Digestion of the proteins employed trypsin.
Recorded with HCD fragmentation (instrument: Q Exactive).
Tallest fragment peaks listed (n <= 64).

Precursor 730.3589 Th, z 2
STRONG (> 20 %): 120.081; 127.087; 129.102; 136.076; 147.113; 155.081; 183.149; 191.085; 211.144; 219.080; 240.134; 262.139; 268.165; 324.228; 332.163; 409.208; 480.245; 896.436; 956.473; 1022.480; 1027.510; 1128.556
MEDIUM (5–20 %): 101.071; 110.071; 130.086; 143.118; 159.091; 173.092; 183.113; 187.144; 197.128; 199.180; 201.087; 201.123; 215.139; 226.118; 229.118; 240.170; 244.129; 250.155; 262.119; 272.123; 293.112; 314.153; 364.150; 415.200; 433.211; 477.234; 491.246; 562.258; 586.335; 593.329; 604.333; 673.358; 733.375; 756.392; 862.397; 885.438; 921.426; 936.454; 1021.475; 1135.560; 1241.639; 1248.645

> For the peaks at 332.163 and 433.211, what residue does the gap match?
Delta = 101.048; match: threonine (T) (residue mass 101.048).

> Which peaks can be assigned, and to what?
120.081: immonium F | 129.102: y1-18 | 130.086: y1-17 | 136.076: immonium Y | 147.113: y1 | 155.081: b2-64 | 173.092: int TA | 187.144: int LT-28 | 191.085: a2 | 197.128: int LT-18 | 201.087: int AE | 215.139: int LT | 219.080: b2 | 244.129: y2-18 | 262.139: y2 | 268.165: b3-64 | 272.123: int AAE | 293.112: int EY | 314.153: b3-18 | 332.163: b3 | 364.150: int AEY | 409.208: y3 | 415.200: b4-18 | 433.211: b4 | 477.234: int AEYL | 480.245: y4 | 593.329: y5 | 756.392: y6 | 885.438: y7 | 956.473: y8 | 1027.510: y9 | 1128.556: y10 | 1241.639: y11

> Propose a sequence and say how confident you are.
M(ox)ALTAAEYLAFDK
Confidence: 0.99
Other candidates: n/a

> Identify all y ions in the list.
y1, y2, y3, y4, y5, y6, y7, y8, y9, y10 and y11.

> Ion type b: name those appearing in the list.
b2, b3 and b4.

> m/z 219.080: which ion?
The identity of the m/z 219.080 peak is b2: the first 2 residues (MA), charge 1+.

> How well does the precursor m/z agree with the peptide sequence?
By calculation the m/z is 730.3605, which means an error of -2.2 ppm.